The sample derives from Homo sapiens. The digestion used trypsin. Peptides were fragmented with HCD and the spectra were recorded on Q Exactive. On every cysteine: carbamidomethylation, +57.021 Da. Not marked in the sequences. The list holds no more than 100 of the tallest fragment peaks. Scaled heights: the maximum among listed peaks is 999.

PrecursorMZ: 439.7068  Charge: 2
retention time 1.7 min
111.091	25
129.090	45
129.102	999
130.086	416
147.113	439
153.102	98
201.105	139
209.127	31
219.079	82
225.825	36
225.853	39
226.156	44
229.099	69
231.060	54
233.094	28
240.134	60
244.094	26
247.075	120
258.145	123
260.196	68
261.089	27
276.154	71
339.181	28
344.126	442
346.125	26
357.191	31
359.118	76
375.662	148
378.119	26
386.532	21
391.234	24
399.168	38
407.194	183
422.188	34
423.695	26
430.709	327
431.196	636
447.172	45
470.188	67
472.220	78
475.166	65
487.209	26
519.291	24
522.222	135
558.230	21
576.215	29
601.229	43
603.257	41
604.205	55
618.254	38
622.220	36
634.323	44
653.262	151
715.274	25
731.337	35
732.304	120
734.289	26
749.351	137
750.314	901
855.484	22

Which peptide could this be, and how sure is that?
KPMDMEK
Probability: 0.99

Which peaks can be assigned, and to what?
y1 +K at 147.113, y2 +E at 276.154, y3 +M at 407.194, y4 +D at 522.222, y5 +M at 653.262, y6 +P at 750.314, y6²⁺ at 375.662, b2 +KP at 226.156, b3 +M at 357.191, b4 +D at 472.220, b5 +M at 603.257, b6 +E at 732.304, y1-H2O at 129.102, y1-NH3 at 130.086, y2-H2O at 258.145, b2-NH3 at 209.127, b3-H2O at 339.181, b6-NH3 at 715.274, prec-H2O²⁺ at 430.709, prec-NH3²⁺ at 431.196, int PM-CO at 201.105, int MD-CO at 219.079, int PM at 229.099, int ME-CO at 233.094, int MD at 247.075, int ME at 261.089, int PMD at 344.126, int PMDM at 475.166, int PMDME at 604.205
Likely also present: KDDQMLK, 2+, precursor 439.22. Ions: y2 at 260.196, y3 at 391.234, y4 at 519.291, b5 at 618.254, y5 at 634.323, b6 at 731.337, y6 at 749.351